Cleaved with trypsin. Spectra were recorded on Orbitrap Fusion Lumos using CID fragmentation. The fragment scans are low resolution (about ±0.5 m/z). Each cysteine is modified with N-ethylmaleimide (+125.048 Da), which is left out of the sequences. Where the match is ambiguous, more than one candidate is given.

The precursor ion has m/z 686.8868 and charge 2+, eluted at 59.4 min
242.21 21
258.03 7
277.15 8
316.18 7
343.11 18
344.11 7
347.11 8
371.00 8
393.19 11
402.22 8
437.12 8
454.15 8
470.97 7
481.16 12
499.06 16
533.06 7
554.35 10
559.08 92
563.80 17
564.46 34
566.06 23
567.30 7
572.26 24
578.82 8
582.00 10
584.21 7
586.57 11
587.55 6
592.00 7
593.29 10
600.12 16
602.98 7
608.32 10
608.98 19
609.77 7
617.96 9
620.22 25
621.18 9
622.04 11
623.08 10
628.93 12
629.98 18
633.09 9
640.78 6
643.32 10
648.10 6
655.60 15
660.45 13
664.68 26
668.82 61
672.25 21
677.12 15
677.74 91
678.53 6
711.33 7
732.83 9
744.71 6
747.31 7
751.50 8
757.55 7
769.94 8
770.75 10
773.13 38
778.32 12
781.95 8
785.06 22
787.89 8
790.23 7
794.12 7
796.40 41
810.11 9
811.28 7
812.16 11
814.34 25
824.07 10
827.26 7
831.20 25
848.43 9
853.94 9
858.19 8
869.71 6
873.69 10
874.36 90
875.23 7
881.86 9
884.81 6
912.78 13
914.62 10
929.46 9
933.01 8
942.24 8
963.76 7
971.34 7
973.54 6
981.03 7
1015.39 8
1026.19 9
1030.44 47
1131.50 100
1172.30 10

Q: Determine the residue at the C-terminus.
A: Lysine, symbol K.

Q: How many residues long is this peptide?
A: It has 13 residues.

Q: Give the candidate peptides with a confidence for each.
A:
1. LQTGVTTLPDLSK 99%

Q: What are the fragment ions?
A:
- b3+, 343.11
- y3+, 347.11
- b5-H2O+, 481.16
- b5+, 499.06
- y5+, 559.08
- a6+, 572.26
- b6+, 600.12
- y6+, 672.25
- p-H2O++, 677.74
- y7+, 773.13
- b8-H2O+, 796.40
- b8+, 814.34
- y8+, 874.36
- y8+ 13C, 875.23
- y9+, 973.54
- y10+, 1030.44
- y11+, 1131.50